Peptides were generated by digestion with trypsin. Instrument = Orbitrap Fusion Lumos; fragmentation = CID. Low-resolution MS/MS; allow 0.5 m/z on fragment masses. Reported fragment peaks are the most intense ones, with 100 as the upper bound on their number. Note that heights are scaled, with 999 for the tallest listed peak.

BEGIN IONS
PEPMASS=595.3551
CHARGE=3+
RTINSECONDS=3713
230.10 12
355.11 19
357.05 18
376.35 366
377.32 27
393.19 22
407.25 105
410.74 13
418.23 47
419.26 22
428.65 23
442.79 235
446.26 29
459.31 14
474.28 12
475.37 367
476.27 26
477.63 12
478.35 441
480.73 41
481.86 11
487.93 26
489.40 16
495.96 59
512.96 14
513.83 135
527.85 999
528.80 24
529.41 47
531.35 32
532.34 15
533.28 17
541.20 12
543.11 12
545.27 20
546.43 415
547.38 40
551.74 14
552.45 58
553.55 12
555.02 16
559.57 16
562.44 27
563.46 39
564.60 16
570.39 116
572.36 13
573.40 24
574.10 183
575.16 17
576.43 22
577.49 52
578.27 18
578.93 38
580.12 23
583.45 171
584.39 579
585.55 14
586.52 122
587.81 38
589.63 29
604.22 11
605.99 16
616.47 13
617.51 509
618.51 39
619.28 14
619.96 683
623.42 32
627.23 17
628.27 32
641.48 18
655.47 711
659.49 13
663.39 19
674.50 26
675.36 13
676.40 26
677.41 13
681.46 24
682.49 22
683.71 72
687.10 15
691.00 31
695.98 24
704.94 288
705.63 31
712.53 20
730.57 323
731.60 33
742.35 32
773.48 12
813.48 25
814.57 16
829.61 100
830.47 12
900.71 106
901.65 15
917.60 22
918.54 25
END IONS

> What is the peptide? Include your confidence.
{"[TMT6plex]-AVEM[Oxidation]HAAVIAAVK[TMT6plex]": 0.99}

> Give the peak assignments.
y1 376.35
y2 475.37
y3 546.43
y4 617.51
y5 730.57
y6 829.61
y7 900.71
b4 676.40
b5 813.48
b5(2+) 407.25
b6(2+) 442.79
b7(2+) 478.35
b8(2+) 527.85
b9(2+) 584.39
b10(2+) 619.96
b11(2+) 655.47
b12(2+) 704.94
y5-H2O 712.53
y1 isotope 377.32
y2 isotope 476.27
y3 isotope 547.38
y4 isotope 618.51
b4 isotope 677.41
y5 isotope 731.60
b5 isotope 814.57
y6 isotope 830.47
y7 isotope 901.65

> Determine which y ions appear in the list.
y1, y2, y3, y4, y5, y6 and y7.